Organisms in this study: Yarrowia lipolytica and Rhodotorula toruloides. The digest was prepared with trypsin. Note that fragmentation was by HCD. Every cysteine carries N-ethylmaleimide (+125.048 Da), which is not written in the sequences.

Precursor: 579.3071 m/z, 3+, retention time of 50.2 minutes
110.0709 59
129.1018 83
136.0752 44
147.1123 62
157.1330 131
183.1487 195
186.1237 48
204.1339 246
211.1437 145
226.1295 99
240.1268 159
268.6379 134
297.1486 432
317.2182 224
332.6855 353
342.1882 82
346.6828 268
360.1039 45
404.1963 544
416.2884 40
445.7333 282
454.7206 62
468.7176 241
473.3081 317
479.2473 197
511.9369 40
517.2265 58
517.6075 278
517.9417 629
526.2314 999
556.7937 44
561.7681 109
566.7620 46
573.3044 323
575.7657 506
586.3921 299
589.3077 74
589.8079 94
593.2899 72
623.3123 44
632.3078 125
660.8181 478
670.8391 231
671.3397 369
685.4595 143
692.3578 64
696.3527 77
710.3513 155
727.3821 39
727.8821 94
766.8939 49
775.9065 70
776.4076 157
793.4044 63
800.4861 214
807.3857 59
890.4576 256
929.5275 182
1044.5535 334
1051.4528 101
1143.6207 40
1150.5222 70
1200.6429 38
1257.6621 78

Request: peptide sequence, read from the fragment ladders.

The precursor's neutral mass is 1734.899 Da, given m/z 579.3071 and charge 3+.

Starting from water plus a proton (19.018), the y series reads from the C-terminus:
y1 147.1123: +128.0945 = K
y2 204.1339: +57.0216 = G
y3 317.2182: +113.0843 = L/I
y4 416.2884: +99.0702 = V
y5 473.3081: +57.0197 = G
y6 586.3921: +113.0840 = L/I
y7 685.4595: +99.0674 = V
y8 800.4861: +115.0266 = D
y9 929.5275: +129.0414 = E
y10 1044.5535: +115.0260 = D
y11 1143.6207: +99.0672 = V
y12 1200.6429: +57.0222 = G
y13 1257.6621: +57.0192 = G
From the end of the y ladder to the whole peptide (MH+): 478.24 = unidentified residues

b series (read from the N-terminus; start 1.007, a proton):
b(n) 342.1882: +341.1809 = unidentified residues
b(n) 479.2473: +137.0591 = H
b(n) 593.2899: +114.0426 = tentatively N, or G + G
b(n) 692.3578: +99.0679 = V
b(n) 807.3857: +115.0279 = D
b(n) 1051.4528: +244.0671 = a gap that may be D + E (this step gives no order)
b(n) 1150.5222: +99.0694 = V

These steps get as far as [341.1809]HGGVDEDVLGVLGK, leaving the gaps open. L = Leu or Ile.

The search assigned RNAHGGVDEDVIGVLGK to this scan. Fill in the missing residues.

341.1809 Da is RNA, whose residues add up to 341.181.
The peptide's calculated mass is 1734.901 Da.

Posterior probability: 99%
Assignments: 147.1123 = y(1), 204.1339 = y(2), 317.2182 = y(3), 416.2884 = y(4), 473.3081 = y(5), 586.3921 = y(6), 685.4595 = y(7), 800.4861 = y(8), 929.5275 = y(9), 1044.5535 = y(10), 1143.6207 = y(11), 1200.6429 = y(12), 1257.6621 = y(13), 342.1882 = b(3), 479.2473 = b(4), 240.1268 = b(4)^2, 268.6379 = b(5)^2, 593.2899 = b(6), 297.1486 = b(6)^2, 692.3578 = b(7), 346.6828 = b(7)^2, 807.3857 = b(8), 404.1963 = b(8)^2, 468.7176 = b(9)^2, 1051.4528 = b(10), 526.2314 = b(10)^2, 1150.5222 = b(11), 575.7657 = b(11)^2, 632.3078 = b(12)^2, 660.8181 = b(13)^2, 710.3513 = b(14)^2, 766.8939 = b(15)^2, 129.1018 = y(1)-18, 186.1237 = y(2)-18, 517.2265 = b(10)-18^2, 566.7620 = b(11)-18^2, 573.3044 = p-18^3, 360.1039 = internal-DED, 110.0709 = immonium H